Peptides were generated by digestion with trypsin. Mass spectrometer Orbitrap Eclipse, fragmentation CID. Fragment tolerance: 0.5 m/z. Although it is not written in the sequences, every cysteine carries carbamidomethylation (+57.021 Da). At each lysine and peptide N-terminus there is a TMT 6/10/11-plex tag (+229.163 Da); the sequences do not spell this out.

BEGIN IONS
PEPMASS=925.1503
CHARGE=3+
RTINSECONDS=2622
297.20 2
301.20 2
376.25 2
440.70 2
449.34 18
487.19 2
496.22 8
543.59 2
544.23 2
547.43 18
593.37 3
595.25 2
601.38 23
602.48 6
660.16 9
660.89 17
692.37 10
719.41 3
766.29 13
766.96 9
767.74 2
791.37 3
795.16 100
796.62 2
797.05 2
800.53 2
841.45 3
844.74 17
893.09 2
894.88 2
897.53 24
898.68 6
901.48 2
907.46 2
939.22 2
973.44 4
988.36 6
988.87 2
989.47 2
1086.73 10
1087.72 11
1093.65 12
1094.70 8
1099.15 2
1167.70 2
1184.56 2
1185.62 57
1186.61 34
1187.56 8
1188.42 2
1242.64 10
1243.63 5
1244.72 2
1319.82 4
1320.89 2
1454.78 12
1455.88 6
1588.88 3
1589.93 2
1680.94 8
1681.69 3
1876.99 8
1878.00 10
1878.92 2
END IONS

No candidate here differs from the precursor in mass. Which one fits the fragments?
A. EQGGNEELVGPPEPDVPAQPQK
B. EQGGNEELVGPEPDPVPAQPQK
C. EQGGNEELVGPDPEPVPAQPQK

The peptide is EQGGNEELVGPDPEPVPAQPQK (C). b and y ions that find a matching peak: 18 for A, 21 for B and 24 for C.

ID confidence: 99%
Peaks accounted for:
y1	376.25
y6²⁺	449.34
b3	544.23
y8²⁺	547.43
b9²⁺	593.37
y3 or b4	601.38
y12²⁺	766.29
y13²⁺	795.16
y14²⁺	844.74
y6	897.53
y6 M+1	898.68
b7	973.44
b8	1086.73
y8	1093.65
y8 M+1	1094.70
b9	1185.62
b9 M+1	1186.61
b10	1242.64
b10 M+1	1243.63
y10	1319.82
y10 M+1	1320.89
b12	1454.78
b12 M+1	1455.88
y13	1588.88
y13 M+1	1589.93
b14	1680.94
b16	1876.99
b16 M+1	1878.00